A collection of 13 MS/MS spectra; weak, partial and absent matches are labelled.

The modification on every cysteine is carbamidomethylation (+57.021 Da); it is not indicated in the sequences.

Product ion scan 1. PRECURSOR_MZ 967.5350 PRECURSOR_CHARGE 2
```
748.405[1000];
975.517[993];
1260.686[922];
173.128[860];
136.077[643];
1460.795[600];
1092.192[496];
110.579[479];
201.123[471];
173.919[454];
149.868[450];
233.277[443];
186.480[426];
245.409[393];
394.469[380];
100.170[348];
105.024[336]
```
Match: SLSSVSLTALNLPFISER
ID confidence: very likely, 90%
Bond coverage: 5 of 17
Specificity: one end was not made by the enzyme
Identified fragments: y6 748.405 | y8 975.517 | y11 1260.686 | a2 173.128 | y13 1460.795 | b2 201.123

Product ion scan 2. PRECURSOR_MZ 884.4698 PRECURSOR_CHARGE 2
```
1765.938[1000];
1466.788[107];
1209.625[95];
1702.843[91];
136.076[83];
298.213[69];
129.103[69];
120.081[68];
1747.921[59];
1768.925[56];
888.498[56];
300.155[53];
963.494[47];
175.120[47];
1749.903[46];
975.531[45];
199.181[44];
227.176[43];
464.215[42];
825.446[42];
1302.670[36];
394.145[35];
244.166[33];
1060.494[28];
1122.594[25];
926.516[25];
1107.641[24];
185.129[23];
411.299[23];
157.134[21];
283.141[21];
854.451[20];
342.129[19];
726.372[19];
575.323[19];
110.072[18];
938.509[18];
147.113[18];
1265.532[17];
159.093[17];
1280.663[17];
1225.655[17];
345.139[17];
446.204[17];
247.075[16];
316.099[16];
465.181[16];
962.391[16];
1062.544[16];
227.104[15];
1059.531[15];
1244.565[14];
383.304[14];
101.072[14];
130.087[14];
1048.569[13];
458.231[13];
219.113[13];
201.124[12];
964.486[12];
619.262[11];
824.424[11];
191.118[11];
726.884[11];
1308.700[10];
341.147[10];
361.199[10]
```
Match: LSDAAVSFSPFPATVTR selected as M+2
ID confidence: likely, 80%
Identified fragments: y11 1209.625 | immonium F 120.081 | y8 888.498 | y1 175.120 | y9 975.531 | y10 1122.594 | b5 458.231 | b2 201.124 | y12 1308.700

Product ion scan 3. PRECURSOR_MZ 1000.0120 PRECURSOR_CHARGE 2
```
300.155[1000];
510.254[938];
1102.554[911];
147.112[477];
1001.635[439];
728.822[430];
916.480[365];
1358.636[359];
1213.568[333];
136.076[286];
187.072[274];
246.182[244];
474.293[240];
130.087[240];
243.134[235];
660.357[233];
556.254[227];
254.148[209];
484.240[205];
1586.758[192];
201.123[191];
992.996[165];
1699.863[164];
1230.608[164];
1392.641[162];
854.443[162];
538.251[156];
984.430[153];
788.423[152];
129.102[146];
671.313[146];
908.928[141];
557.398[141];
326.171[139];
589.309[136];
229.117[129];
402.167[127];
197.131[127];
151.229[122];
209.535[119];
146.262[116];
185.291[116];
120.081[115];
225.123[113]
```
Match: EGILDLQQWQQADEVVK
ID confidence: near certain, 99%
Bond coverage: 12 of 16
Specificity: one end was not made by the enzyme
Identified fragments: b3 300.155 | b5-H2O 510.254 | y9 1102.554 | y1 147.112 | y8 916.480 | y10-NH3 1213.568 | b2 187.072 | y2 246.182 | y4 474.293 | y1-NH3 130.087 | y6 660.357 | y13 1586.758 | LD-CO internal 201.123 | y14 1699.863 | y10 1230.608 | y7 788.423 | y1-H2O 129.102 | y11-NH3^2 671.313 | y5 589.309 | LD internal 229.117

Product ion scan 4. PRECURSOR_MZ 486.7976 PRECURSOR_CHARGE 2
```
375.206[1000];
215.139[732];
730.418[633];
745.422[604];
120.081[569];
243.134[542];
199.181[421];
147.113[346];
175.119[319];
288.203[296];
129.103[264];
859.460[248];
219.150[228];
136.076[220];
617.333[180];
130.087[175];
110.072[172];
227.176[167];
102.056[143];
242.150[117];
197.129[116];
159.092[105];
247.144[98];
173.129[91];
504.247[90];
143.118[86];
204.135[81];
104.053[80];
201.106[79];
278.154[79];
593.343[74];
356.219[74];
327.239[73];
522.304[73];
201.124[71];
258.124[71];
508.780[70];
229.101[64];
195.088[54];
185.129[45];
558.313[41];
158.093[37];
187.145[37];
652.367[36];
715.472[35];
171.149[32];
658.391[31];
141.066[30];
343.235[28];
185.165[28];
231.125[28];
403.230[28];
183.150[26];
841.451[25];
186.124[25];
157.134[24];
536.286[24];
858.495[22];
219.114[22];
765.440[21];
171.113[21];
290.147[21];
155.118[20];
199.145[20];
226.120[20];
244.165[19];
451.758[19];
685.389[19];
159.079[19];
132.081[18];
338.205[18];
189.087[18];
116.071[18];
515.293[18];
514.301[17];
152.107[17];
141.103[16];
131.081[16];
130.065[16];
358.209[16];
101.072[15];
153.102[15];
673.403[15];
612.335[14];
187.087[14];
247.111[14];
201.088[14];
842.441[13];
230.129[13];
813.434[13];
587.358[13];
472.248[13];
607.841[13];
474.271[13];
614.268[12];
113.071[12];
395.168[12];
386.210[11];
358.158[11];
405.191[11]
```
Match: IISALADLR selected as M+1
ID confidence: near certain, 99%
Bond coverage: 7 of 8
Identified fragments: y7 745.422 | a2 199.181 | y1 175.119 | y2 288.203 | b2 227.176 | y1-NH3 158.093 | y6 658.391 | y3 403.230 | y5 587.358 | y4 474.271

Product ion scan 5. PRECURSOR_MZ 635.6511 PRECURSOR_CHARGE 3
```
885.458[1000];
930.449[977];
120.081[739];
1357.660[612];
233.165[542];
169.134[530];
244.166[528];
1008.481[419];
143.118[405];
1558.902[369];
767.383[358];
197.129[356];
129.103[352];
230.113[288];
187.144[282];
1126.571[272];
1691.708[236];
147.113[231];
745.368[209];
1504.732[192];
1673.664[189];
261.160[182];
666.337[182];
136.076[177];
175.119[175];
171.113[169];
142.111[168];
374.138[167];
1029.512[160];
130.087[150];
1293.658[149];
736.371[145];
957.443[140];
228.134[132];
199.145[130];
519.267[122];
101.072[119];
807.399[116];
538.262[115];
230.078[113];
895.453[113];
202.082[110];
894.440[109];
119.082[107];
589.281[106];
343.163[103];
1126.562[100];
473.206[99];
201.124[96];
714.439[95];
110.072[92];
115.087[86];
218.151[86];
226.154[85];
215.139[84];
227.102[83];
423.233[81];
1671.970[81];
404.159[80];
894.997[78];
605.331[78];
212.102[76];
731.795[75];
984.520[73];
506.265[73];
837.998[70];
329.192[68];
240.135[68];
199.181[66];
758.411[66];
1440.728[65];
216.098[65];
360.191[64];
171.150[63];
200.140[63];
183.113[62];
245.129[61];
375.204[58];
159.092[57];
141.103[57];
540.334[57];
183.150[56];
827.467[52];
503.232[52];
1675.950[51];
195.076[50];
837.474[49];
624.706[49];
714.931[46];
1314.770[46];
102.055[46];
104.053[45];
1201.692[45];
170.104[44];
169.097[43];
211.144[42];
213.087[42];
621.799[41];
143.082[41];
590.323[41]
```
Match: GITQFPEM(ox)VPHIDTFR selected as M+1
ID confidence: near certain, 98%
Bond coverage: 8 of 15
Identified fragments: y7 885.458 | immonium F 120.081 | y11 1357.660 | a3 244.166 | a2 143.118 | y12 1504.732 | y1 175.119 | b2 171.113 | PEM(ox) internal 374.138 | y11-CH4SO 1293.658 | immonium Q 101.072 | y4 538.262 | PEM(ox)V internal 473.206 | immonium H 110.072 | y3 423.233 | y8 984.520 | y12-CH4SO 1440.728 | immonium E 102.055 | immonium M 104.053 | y10-H2O^2 621.799

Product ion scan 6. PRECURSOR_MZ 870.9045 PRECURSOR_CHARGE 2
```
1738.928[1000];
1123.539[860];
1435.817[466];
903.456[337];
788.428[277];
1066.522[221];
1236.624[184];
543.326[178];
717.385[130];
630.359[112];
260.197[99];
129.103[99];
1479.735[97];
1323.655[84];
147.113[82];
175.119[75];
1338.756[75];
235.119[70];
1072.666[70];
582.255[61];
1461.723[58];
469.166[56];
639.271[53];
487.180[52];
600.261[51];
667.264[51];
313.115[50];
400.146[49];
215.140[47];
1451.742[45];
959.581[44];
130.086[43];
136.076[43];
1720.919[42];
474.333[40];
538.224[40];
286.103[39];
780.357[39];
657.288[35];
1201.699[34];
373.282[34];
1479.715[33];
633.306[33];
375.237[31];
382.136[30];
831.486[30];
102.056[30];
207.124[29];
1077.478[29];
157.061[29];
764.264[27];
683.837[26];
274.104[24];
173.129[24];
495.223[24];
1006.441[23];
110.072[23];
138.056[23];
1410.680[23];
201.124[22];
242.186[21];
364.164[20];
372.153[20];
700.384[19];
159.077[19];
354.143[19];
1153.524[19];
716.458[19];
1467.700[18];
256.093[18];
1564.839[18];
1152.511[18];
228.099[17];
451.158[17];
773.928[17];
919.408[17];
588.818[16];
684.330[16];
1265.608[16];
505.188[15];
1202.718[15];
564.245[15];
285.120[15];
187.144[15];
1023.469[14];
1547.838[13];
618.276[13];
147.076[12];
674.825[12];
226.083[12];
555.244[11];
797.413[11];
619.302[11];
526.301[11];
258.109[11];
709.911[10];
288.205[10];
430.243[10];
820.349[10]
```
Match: DGTGSSLGYDASSPASLR
ID confidence: near certain, 99%
Bond coverage: 14 of 17
Specificity: one end was not made by the enzyme
Identified fragments: y11 1123.539 | y9 903.456 | y8 788.428 | y10 1066.522 | y12 1236.624 | y5 543.326 | y7 717.385 | y6 630.359 | y13 1323.655 | y1 175.119 | b6-H2O 487.180 | b7-H2O 600.261 | b4-H2O 313.115 | b5-H2O 400.146 | immonium Y 136.076 | b8-H2O 657.288 | y3 375.237 | b3 274.104 | SL-CO internal 173.129 | y14 1410.680 | SL internal 201.124 | GT internal 159.077 | y15 1467.700 | b3-H2O 256.093 | b6 505.188 | b7 618.276 | y5-NH3 526.301 | y2 288.205 | b9-H2O 820.349

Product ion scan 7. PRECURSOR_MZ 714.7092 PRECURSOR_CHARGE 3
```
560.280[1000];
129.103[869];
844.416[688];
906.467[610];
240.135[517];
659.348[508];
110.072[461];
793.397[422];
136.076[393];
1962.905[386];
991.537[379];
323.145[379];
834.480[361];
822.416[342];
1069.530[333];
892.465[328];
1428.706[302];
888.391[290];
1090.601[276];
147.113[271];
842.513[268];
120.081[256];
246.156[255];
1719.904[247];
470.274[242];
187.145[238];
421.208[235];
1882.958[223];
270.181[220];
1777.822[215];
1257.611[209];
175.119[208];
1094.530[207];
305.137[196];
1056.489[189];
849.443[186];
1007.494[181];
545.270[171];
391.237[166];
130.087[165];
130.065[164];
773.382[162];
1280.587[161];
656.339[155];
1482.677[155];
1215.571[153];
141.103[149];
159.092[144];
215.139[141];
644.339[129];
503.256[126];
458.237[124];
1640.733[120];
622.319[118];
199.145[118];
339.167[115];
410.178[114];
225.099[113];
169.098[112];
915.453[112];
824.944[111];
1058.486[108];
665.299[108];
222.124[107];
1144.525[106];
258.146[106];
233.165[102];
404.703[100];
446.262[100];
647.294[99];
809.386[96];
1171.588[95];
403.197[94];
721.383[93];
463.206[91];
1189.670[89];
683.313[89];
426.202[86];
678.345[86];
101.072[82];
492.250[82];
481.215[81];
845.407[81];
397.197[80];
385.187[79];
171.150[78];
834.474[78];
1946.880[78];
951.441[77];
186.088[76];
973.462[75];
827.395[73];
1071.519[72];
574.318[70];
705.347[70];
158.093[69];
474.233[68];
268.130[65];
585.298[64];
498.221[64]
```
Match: EKYASTGDVVVVVHADHSVK selected as M+2
ID confidence: near certain, 99%
Bond coverage: 12 of 19
Identified fragments: y1-H2O 129.103 | b2-H2O 240.135 | immonium H 110.072 | y7 793.397 | immonium Y 136.076 | y9 991.537 | y8 892.465 | y10 1090.601 | y1 147.113 | y17 1719.904 | y4 470.274 | b3 421.208 | y18 1882.958 | y1-NH3 130.087 | y6 656.339 | y16^2 824.944 | b2 258.146 | b3-H2O 403.197 | y11 1189.670 | b4 492.250 | y7^2 397.197 | b9 951.441 | b4-H2O 474.233 | y5 585.298

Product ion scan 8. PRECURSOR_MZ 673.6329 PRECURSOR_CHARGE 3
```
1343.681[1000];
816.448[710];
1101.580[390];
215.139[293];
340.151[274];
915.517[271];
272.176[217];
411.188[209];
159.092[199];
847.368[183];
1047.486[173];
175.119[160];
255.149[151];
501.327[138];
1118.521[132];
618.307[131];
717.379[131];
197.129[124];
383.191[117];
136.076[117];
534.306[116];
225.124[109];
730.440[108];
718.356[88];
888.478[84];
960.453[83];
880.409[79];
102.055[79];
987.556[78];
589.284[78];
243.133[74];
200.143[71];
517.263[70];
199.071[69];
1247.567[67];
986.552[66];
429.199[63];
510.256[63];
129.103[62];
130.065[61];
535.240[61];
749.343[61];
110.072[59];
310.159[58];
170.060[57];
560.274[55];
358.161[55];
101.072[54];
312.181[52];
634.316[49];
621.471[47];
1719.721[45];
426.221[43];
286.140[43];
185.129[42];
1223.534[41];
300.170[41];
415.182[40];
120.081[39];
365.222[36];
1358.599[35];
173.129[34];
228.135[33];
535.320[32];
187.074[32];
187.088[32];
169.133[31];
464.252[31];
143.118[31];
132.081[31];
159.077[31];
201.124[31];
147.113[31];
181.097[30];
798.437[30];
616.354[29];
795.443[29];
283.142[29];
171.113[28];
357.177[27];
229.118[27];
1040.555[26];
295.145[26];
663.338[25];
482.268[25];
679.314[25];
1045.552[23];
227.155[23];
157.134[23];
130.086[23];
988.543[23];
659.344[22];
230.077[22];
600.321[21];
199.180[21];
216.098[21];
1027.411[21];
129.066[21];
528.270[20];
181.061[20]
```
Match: WLN(deam)DNQEASLEEYNHR
ID confidence: toss-up, 50%
Not ruled out: WLNDN(deam)QEASLEEYNHR (long shot, 35%); WLNDNQ(deam)EASLEEYNHR (long shot, 10%)
Identified fragments for the first candidate: a2 272.176 | immonium W 159.092 | y6 847.368 | y8 1047.486 | y1 175.119 | y9 1118.521 | immonium Y 136.076 | y7 960.453 | immonium E 102.055 | y4 589.284 | y10 1247.567 | LEEY internal 535.240 | immonium H 110.072 | immonium Q 101.072 | y2 312.181 | y14 1719.721 | y3 426.221 | b2 300.170 | y6-H2O^2 415.182 | y11-NH3 1358.599 | y4^2 295.145 | y11-H2O^2 679.314

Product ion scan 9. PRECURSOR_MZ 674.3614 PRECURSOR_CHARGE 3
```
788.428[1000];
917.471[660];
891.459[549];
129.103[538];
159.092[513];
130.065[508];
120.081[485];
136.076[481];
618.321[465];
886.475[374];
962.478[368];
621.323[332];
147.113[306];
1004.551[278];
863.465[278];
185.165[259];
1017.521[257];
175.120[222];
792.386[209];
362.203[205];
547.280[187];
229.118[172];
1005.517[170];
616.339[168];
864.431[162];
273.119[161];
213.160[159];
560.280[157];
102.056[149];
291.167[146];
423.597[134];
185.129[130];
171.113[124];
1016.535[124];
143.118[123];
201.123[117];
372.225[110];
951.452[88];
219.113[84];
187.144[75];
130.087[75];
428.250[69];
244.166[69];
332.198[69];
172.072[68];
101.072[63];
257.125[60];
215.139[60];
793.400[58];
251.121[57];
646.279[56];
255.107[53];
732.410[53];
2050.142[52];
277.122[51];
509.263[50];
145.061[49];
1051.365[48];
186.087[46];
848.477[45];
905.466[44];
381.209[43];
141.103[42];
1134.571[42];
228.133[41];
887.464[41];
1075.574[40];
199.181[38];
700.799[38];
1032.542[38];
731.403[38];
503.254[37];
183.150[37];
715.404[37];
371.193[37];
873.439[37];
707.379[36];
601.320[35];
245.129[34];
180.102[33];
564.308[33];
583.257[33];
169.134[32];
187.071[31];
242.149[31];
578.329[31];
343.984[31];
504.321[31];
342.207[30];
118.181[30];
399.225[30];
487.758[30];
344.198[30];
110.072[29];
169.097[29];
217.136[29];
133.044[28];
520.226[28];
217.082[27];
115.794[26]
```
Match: VKEGGTYGVLVEGLANAAGSK selected as M+1
ID confidence: near certain, 98%
Bond coverage: 11 of 20
Identified fragments: y9 788.428 | y10 917.471 | b9 891.459 | y1-H2O 129.103 | immonium Y 136.076 | y7 618.321 | y1 147.113 | b10 1004.551 | a9 863.465 | b8 792.386 | y4 362.203 | y6 547.280 | immonium E 102.056 | y3 291.167 | y11 1016.535 | y1-NH3 130.087 | ANA internal 257.125 | y8 iso1 732.410 | y8 731.403 | EGLA internal 371.193 | b9-H2O 873.439 | GLA internal 242.149 | LVEG internal 399.225 | y4-H2O 344.198

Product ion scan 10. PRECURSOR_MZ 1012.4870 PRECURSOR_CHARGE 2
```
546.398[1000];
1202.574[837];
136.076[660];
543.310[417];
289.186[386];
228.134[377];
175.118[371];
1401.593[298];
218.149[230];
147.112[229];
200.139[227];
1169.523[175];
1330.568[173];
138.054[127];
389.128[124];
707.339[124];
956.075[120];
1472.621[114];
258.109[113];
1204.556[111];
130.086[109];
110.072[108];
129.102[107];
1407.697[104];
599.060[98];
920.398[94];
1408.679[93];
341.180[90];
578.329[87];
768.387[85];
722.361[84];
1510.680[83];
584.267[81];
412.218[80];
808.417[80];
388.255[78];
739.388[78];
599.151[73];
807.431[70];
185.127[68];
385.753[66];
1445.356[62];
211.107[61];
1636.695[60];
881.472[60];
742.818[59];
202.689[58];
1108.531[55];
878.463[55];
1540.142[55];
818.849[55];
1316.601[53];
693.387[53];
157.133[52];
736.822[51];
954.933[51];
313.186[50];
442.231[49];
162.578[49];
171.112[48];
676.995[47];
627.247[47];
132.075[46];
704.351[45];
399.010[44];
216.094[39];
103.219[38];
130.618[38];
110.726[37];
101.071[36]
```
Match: AIQEAGHFTMEDAAYVAAK selected as M+1
ID confidence: near certain, 99%
Bond coverage: 14 of 18
Identified fragments: immonium Y 136.076 | y3 289.186 | b13 1401.593 | y2 218.149 | y1 147.112 | y2-H2O 200.139 | y11 1169.523 | b12 1330.568 | b7 707.339 | b14 1472.621 | EAG internal 258.109 | y1-NH3 130.086 | immonium H 110.072 | y1-H2O 129.102 | y14 1510.680 | y8 808.417 | y4 388.255 | b2 185.127 | y12 1316.601 | y7 693.387 | a2 157.133 | b14^2 736.822 | b3 313.186 | b4 442.231 | immonium Q 101.071

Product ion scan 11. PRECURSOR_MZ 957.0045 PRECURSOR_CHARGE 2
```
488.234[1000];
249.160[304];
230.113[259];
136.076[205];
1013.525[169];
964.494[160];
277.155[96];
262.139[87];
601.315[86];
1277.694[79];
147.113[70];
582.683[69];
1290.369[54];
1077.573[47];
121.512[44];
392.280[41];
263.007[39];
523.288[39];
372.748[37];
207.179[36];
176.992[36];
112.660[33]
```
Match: YITQESLISYLLPEDK selected as M+1
ID confidence: near certain, 99%
Bond coverage: 8 of 15
Identified fragments: y4 488.234 | a2 249.160 | TQ internal 230.113 | immonium Y 136.076 | y8 964.494 | b2 277.155 | y2 262.139 | y5 601.315 | y11 1277.694 | y1 147.113 | y9 1077.573

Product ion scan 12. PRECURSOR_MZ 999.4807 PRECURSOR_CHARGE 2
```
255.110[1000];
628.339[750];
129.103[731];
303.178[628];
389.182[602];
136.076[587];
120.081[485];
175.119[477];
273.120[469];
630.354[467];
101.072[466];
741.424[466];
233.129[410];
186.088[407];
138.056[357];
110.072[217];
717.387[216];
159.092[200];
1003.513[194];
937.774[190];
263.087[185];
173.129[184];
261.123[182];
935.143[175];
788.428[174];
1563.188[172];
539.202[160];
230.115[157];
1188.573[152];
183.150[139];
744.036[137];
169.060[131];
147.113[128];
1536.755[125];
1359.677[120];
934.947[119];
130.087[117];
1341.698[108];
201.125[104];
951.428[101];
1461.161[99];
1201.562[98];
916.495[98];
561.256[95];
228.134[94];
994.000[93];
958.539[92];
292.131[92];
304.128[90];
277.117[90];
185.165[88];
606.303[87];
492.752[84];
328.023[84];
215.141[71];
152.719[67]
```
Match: MMFEVQDLSQASPATVSR selected as M+1
ID confidence: near certain, 99%
Bond coverage: 9 of 17
Identified fragments: immonium F 120.081 | y1 175.119 | y6 630.354 | immonium Q 101.072 | y7 717.387 | y10 1003.513 | b2 263.087 | y8 788.428 | b4 539.202 | y13 1359.677 | y13-H2O 1341.698 | y9 916.495

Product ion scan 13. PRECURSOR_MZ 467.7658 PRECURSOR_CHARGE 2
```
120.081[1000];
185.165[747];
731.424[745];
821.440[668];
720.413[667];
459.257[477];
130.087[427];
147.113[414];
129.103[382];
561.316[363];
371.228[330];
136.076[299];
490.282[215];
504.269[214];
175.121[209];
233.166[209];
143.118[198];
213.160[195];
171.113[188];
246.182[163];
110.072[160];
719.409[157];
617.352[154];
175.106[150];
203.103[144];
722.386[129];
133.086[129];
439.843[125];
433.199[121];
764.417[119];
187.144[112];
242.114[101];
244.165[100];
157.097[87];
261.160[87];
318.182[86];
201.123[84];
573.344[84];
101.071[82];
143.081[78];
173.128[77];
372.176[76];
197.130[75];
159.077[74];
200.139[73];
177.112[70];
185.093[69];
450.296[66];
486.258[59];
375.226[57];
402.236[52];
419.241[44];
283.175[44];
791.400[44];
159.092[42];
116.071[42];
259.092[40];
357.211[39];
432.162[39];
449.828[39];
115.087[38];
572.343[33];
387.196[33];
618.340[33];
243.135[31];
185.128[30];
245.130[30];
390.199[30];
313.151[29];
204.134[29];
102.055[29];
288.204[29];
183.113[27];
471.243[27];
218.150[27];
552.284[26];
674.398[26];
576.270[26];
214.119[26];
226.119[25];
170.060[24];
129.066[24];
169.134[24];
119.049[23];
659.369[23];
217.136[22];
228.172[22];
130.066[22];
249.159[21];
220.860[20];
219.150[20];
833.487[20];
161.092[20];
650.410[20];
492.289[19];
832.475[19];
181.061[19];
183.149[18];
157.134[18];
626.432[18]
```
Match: TTGLAAMLR selected as M+1
ID confidence: near certain, 99%
Bond coverage: 8 of 8
Identified fragments: y7 731.424 | y5 561.316 | y4 490.282 | y1 175.121 | a2 175.106 | b2 203.103 | b3-H2O 242.114 | b2-H2O 185.093 | y3 419.241 | y2 288.204 | y6 674.398 | y8 832.475

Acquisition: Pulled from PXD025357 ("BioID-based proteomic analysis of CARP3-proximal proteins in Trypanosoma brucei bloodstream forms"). Material from Trypanosoma brucei was analysed. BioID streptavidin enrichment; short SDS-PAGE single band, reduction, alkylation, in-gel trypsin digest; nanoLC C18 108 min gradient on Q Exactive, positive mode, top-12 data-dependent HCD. Protease used: trypsin. Measured on Q Exactive. Fragment peaks have been charge-reduced to 1+ wherever their charge could be determined.